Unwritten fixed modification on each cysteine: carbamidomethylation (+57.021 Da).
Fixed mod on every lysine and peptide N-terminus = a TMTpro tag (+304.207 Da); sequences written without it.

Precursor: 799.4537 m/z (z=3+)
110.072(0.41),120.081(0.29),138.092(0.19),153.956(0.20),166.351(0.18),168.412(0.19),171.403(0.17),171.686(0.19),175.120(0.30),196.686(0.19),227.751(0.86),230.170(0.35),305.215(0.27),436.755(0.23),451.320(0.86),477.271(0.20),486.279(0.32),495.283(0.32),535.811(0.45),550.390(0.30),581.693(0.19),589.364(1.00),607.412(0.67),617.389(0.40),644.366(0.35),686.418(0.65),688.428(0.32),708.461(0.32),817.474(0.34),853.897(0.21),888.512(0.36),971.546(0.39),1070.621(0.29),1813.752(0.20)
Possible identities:
#1 QALAEATVQAAGMAATGVK (0.90)
Chemical formula: C91[13C]14H180N24[15N]4O32S
Mass error: +0.1 ppm
Explained intensity: 37%
Protein match: Intermembrane lipid transfer protein VPS13A (VPS13A, Q96RL7)
Location: 1180-1198
Measured neutral mass: 2395.339 Da
Fragment assignments: y1 at 451.320, y2 at 550.390, y3 at 607.412, y4 at 708.461, b3 at 617.389, b4 at 688.428, b5 at 817.474, b6 at 888.512, b7-H2O at 971.546, b8-H2O at 1070.621, cleaved tag at 305.215

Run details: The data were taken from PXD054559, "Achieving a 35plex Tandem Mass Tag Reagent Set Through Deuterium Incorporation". Derived from Homo sapiens. The protein sample was treated with trypsin for digestion. The fragments were produced by HCD.